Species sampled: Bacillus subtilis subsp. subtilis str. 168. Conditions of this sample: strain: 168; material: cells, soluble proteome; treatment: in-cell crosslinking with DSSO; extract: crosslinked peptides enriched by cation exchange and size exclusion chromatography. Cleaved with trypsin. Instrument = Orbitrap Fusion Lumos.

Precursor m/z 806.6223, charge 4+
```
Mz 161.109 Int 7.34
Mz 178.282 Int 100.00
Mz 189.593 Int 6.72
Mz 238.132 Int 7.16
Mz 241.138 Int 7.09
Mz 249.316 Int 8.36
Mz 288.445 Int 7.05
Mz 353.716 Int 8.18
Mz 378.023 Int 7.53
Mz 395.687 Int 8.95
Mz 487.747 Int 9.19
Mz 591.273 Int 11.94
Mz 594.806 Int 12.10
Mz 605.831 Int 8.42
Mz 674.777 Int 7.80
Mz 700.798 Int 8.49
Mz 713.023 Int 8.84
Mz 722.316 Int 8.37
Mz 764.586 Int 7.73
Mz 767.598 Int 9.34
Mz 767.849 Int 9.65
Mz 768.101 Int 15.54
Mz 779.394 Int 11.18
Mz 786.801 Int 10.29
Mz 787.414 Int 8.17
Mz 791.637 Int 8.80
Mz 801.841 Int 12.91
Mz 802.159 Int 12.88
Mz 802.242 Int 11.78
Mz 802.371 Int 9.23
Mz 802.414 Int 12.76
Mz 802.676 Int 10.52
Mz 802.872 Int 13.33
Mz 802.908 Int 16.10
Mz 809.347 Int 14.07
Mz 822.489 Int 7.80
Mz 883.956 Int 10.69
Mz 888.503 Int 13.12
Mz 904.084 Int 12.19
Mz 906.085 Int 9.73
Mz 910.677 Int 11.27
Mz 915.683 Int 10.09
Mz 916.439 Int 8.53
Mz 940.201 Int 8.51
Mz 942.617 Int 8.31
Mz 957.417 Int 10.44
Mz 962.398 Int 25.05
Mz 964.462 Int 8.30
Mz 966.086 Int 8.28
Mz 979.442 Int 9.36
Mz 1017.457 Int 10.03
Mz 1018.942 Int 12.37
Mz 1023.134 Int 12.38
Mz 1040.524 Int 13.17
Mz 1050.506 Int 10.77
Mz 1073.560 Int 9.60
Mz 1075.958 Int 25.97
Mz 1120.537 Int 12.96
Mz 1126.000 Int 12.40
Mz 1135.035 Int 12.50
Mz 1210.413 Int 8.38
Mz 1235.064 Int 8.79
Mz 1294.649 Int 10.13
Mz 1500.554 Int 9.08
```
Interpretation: GVMVEHHALVNLC[+71.0371]FWHHDAFSMTAEDR, 90%
Peaks accounted for:
```
Mz 161.109 Int 7.34 = unknown
Mz 178.282 Int 100.00 = unknown
Mz 189.593 Int 6.72 = unknown
Mz 238.132 Int 7.16 = unknown
Mz 241.138 Int 7.09 = unknown
Mz 249.316 Int 8.36 = unknown
Mz 288.445 Int 7.05 = unknown
Mz 353.716 Int 8.18 = unknown
Mz 378.023 Int 7.53 = unknown
Mz 395.687 Int 8.95 = b7²⁺
Mz 487.747 Int 9.19 = b9²⁺
Mz 591.273 Int 11.94 = y5
Mz 594.806 Int 12.10 = unknown
Mz 605.831 Int 8.42 = unknown
Mz 674.777 Int 7.80 = unknown
Mz 700.798 Int 8.49 = unknown
Mz 713.023 Int 8.84 = unknown
Mz 722.316 Int 8.37 = y6
Mz 764.586 Int 7.73 = unknown
Mz 767.598 Int 9.34 = y25⁴⁺
Mz 767.849 Int 9.65 = y25⁴⁺+i
Mz 768.101 Int 15.54 = y25⁴⁺+2i
Mz 779.394 Int 11.18 = unknown
Mz 786.801 Int 10.29 = unknown
Mz 787.414 Int 8.17 = unknown
Mz 791.637 Int 8.80 = unknown
Mz 801.841 Int 12.91 = y13²⁺
Mz 802.159 Int 12.88 = unknown
Mz 802.242 Int 11.78 = unknown
Mz 802.371 Int 9.23 = p-NH3⁴⁺
Mz 802.414 Int 12.76 = unknown
Mz 802.676 Int 10.52 = unknown
Mz 802.872 Int 13.33 = unknown
Mz 802.908 Int 16.10 = unknown
Mz 809.347 Int 14.07 = y7
Mz 822.489 Int 7.80 = unknown
Mz 883.956 Int 10.69 = unknown
Mz 888.503 Int 13.12 = unknown
Mz 904.084 Int 12.19 = unknown
Mz 906.085 Int 9.73 = unknown
Mz 910.677 Int 11.27 = unknown
Mz 915.683 Int 10.09 = unknown
Mz 916.439 Int 8.53 = unknown
Mz 940.201 Int 8.51 = unknown
Mz 942.617 Int 8.31 = unknown
Mz 957.417 Int 10.44 = unknown
Mz 962.398 Int 25.05 = y15²⁺
Mz 964.462 Int 8.30 = b16-NH3²⁺
Mz 966.086 Int 8.28 = unknown
Mz 979.442 Int 9.36 = y24³⁺
Mz 1017.457 Int 10.03 = unknown
Mz 1018.942 Int 12.37 = y16²⁺
Mz 1023.134 Int 12.38 = y25³⁺
Mz 1040.524 Int 13.17 = unknown
Mz 1050.506 Int 10.77 = unknown
Mz 1073.560 Int 9.60 = b10
Mz 1075.958 Int 25.97 = y17²⁺
Mz 1120.537 Int 12.96 = unknown
Mz 1126.000 Int 12.40 = unknown
Mz 1135.035 Int 12.50 = unknown
Mz 1210.413 Int 8.38 = unknown
Mz 1235.064 Int 8.79 = unknown
Mz 1294.649 Int 10.13 = unknown
Mz 1500.554 Int 9.08 = unknown
```